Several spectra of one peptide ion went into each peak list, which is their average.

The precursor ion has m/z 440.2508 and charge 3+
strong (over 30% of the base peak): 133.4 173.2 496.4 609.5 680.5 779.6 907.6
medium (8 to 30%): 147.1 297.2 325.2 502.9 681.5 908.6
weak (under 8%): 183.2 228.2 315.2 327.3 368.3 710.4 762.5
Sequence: GWAPQVAILAHR
ID confidence: secure, 99%
PTMs: none
Molecular formula: C61H95N19O14
Calculated mass: 1317.7306 Da
Matched intensity: 67%
Matched peaks: y4 at 496.4, y5 +I at 609.5, y6 +A at 680.5, y7 +V at 779.6, y8 +Q at 907.6, y9^2 +P at 502.9, b3 +GWA at 315.2, b7 at 710.4, y7-NH3 at 762.5, b3-H2O at 297.2, y6 M+1 at 681.5, y8 M+1 at 908.6

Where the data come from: In terms of species, the sample is from Zea mays. Fragmentation = HCD. Expect fragment mass errors of up to 0.5 m/z.